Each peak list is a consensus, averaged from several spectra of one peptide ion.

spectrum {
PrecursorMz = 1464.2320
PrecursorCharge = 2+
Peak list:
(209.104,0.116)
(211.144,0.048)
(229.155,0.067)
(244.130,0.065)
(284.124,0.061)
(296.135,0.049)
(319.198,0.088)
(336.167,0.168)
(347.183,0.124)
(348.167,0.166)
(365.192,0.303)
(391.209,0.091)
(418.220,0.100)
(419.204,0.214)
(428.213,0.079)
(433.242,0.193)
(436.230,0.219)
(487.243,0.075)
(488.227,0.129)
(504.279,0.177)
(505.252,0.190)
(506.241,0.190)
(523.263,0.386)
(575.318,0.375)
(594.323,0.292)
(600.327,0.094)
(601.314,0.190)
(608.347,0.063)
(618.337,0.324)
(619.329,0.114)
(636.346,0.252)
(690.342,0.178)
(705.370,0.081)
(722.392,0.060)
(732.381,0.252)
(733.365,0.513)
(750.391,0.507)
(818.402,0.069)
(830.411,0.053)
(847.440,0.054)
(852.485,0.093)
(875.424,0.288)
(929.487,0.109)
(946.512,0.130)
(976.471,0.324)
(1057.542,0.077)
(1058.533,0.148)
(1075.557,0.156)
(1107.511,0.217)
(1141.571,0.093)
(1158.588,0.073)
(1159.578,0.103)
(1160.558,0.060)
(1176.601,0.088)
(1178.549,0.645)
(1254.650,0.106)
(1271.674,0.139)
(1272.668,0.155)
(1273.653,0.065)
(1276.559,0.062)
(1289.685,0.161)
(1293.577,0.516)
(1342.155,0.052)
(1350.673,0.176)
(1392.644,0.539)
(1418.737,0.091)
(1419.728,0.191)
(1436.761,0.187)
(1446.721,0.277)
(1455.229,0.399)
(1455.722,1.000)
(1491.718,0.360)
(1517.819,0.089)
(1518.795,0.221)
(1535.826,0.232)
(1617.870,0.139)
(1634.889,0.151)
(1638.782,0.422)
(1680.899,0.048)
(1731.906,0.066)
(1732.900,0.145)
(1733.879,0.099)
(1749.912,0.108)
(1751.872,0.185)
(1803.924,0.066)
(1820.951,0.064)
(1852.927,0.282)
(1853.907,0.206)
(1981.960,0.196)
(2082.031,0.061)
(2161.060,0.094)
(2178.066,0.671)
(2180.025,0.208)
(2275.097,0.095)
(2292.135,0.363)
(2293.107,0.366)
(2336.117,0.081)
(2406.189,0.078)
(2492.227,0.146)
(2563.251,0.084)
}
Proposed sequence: QVHASINPVETLFVVDAMTGQDAANTAK [very strong, 99%]
Cleavages seen: 24 of 27; Source protein: Signal recognition particle protein (ffh, P0AGD7); Location: 207-234; Order not shown by the fragments: Q1-V2, T26-K28
Fragment matches:
* 209.10 = HA internal
* 296.14 = HAS internal
* 319.20 = y3
* 347.18 = b3-H2O
* 348.17 = b3-NH3
* 365.19 = b3
* 418.22 = b4-H2O
* 419.20 = b4-NH3
* 433.24 = y4
* 436.23 = b4
* 504.28 = y5
* 505.25 = b5-H2O
* 506.24 = b5-NH3
* 523.26 = b5
* 575.32 = y6
* 608.35 = a6
* 618.34 = b6-H2O
* 619.33 = b6-H2O 13C
* 636.35 = b6
* 690.34 = y7
* 722.39 = a7
* 732.38 = b7-H2O
* 733.37 = b7-NH3
* 750.39 = b7
* 818.40 = y8
* 830.41 = b8-NH3
* 847.44 = b8
* 875.42 = y9
* 929.49 = b9-NH3
* 946.51 = b9
* 976.47 = y10
* 1057.54 = b10-H2O
* 1058.53 = b10-NH3
* 1075.56 = b10
* 1107.51 = y11
* 1158.59 = b11-H2O
* 1159.58 = b11-NH3
* 1176.60 = b11
* 1178.55 = y12
* 1271.67 = b12-H2O
* 1272.67 = b12-NH3
* 1273.65 = b12-NH3 13C
* 1276.56 = y13-NH3
* 1289.69 = b12
* 1293.58 = y13
* 1342.16 = y26-NH3++
* 1350.67 = y26++
* 1392.64 = y14
* 1418.74 = b13-H2O
* 1419.73 = b13-NH3
* 1436.76 = b13
* 1455.23 = precursor-H2O++
* 1455.72 = precursor-NH3++
* 1491.72 = y15
* 1517.82 = b14-H2O
* 1518.80 = b14-NH3
* 1535.83 = b14
* 1617.87 = b15-NH3
* 1634.89 = b15
* 1638.78 = y16
* 1731.91 = b16-H2O
* 1732.90 = b16-NH3
* 1733.88 = b16-NH3 13C
* 1749.91 = b16
* 1751.87 = y17
* 1803.92 = b17-NH3
* 1820.95 = b17
* 1852.93 = y18
* 1853.91 = y18 13C
* 1981.96 = y19
* 2161.06 = y21-NH3
* 2178.07 = y21
* 2275.10 = y22-NH3
* 2292.14 = y22
* 2293.11 = y22 13C
* 2336.12 = b22-NH3
* 2406.19 = b23-H2O
* 2492.23 = y24
* 2563.25 = y25

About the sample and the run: The sample is from Escherichia coli. Ions fragmented via HCD.